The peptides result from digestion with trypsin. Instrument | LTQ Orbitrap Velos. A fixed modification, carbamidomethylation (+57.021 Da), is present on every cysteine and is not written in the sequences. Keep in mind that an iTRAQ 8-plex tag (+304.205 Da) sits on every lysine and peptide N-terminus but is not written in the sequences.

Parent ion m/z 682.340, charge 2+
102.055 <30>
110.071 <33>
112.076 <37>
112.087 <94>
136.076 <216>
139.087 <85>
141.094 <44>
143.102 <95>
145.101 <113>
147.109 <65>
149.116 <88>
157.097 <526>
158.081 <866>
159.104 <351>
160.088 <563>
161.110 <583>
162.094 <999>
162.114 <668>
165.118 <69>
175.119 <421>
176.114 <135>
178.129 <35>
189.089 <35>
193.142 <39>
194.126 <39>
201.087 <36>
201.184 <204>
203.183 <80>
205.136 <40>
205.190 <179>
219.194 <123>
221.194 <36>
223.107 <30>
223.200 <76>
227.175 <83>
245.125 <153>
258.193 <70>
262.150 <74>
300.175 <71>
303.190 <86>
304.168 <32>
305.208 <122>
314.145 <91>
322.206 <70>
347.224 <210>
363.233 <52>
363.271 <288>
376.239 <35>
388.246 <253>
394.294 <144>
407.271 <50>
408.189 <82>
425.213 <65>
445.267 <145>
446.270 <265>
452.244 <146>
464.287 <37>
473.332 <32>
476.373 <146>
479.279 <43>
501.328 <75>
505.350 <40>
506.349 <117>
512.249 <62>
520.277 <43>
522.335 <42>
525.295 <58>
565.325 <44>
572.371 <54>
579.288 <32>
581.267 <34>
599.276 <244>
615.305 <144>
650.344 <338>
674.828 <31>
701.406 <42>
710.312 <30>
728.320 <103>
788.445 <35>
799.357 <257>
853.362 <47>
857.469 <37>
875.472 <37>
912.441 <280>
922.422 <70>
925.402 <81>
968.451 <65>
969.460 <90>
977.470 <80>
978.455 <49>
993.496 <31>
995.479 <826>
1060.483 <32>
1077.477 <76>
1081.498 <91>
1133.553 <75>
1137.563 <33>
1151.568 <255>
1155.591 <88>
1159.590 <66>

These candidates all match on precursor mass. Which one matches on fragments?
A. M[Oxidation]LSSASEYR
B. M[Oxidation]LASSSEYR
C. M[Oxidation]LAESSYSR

Selected: C, M[Oxidation]LAESSYSR. Counting the matched b and y ions gives 5 for A, 6 for B and 10 for C.

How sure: 99%
Marked peaks: y1+ at 175.119 | p-CH4SO++ at 650.344 | y8+ at 912.441 | y7+ at 799.357 | y5+ at 599.276 | imm Y at 136.076 | y2-NH3+ at 245.125 | b1+ at 452.244 | y6+ at 728.320 | imm R-NH3 at 112.087 | y3-NH3+ at 408.189 | y2+ at 262.150 | y3+ at 425.213 | y4+ at 512.249 | b3-CH4SO+ at 572.371 | b2+ at 565.325 | b6-CH4SO+ at 875.472 | b5-CH4SO+ at 788.445 | y5-H2O+ at 581.267 | imm E at 102.055 | y6-H2O+ at 710.312